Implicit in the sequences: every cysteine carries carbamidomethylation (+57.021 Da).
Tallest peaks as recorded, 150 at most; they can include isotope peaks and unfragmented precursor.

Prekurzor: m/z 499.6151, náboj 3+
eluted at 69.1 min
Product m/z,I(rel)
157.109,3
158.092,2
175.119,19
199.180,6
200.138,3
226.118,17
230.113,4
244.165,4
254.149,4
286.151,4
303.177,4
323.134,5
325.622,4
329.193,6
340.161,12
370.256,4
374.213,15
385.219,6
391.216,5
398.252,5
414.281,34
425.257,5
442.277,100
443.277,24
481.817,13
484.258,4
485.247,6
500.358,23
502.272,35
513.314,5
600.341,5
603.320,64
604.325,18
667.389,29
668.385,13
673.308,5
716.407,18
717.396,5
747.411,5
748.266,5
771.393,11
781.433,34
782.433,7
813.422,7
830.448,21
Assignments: y1 at 175.119, y2 at 303.177, y3 at 374.213, y4 at 502.272, y5 at 603.320, y6 at 716.407, y7 at 830.448, b3 at 329.193, b4 at 442.277, b6 at 667.389, b7 at 781.433, b7^2+ at 391.216, y1-H2O at 157.109, y1-NH3 at 158.092, y2-NH3 at 286.151, y4-H2O at 484.258, y4-NH3 at 485.247, y7-NH3 at 813.422, a4 at 414.281, internal PQ at 226.118, internal TQ at 230.113, internal PQN at 340.161, b4 isotope at 443.277, y5 isotope at 604.325, b7 isotope at 782.433
Best match: RATLPQNLTQAQR - 99%
Mods: none | Formula: C62H109N23O20 | Calculated monoisotopic mass: 1495.8219 Da | Precursor mass error: +1.0 ppm | Share of listed intensity explained: 79% | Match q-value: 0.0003

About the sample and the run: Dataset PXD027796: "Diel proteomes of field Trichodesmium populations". Experimental condition: organism: Trichodesmium; material: colonies of mixed morphology; setting: open ocean surface, subtropical Atlantic; extract: SDS protein extract, tryptic digest. The peptides result from digestion with trypsin. MS used: Q Exactive HF.